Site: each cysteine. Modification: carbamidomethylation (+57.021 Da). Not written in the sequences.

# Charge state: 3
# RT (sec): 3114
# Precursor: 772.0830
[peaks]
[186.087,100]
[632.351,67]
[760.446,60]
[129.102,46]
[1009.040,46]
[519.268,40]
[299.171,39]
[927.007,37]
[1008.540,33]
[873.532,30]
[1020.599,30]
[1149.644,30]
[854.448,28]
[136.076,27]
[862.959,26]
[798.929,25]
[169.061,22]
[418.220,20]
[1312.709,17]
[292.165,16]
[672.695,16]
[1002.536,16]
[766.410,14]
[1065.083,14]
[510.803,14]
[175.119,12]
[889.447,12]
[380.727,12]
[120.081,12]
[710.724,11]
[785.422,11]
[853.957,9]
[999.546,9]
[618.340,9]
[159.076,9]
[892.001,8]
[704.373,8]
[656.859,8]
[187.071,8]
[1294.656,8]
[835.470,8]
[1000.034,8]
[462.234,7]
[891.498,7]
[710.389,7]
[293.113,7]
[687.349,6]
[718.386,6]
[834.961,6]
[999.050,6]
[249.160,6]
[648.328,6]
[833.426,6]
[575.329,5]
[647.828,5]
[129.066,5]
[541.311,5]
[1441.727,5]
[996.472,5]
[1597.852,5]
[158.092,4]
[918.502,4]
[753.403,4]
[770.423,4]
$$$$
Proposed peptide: GQIYKQGNLYEFLKLTGWR
Confidence: 0.99
Modifications: none | Formula: C109H164N28O28 | Calculated monoisotopic mass: 2313.2270 Da | Explained intensity: 84% | Backbone bonds with an ion: 16 of 18 | From protein: 5'-nucleotidase domain-containing protein 3 (NT5DC3, Q86UY8) | Organism: Homo sapiens | Residues whose order the peaks leave open: G1-Q2, G17-W18
Annotation: y1 175.119, y3 418.220, y4 519.268, y5 632.351, y6 760.446, y6^2 380.727, y7 873.532, y8 1020.599, y8^2 510.803, y9 1149.644, y9^2 575.329, y10 1312.709, y10^2 656.859, y12^2 770.423, y13^2 798.929, y14^2 862.959, y15^2 927.007, y16^2 1008.540, y16^3 672.695, y17^2 1065.083, y17^3 710.389, b2 186.087, b3 299.171, b4 462.234, b6 718.386, b8 889.447, b9 1002.536, b11^2 647.828, y14-H2O^2 853.957, y14-NH3^2 854.448, y15-NH3^2 918.502, y16-NH3^2 1000.034, b2-NH3 169.061, a2 158.092, prec-NH3^3 766.410, int. TG 159.076, int. YK 292.165, int. YE 293.113, immonium F 120.081, immonium Y 136.076, b11^2 13C 648.328, y17^3 13C 710.724, y16^2 13C 1009.040

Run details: The sample under study is from Homo sapiens. Proteolysis was carried out with trypsin. Precursors were fragmented using HCD.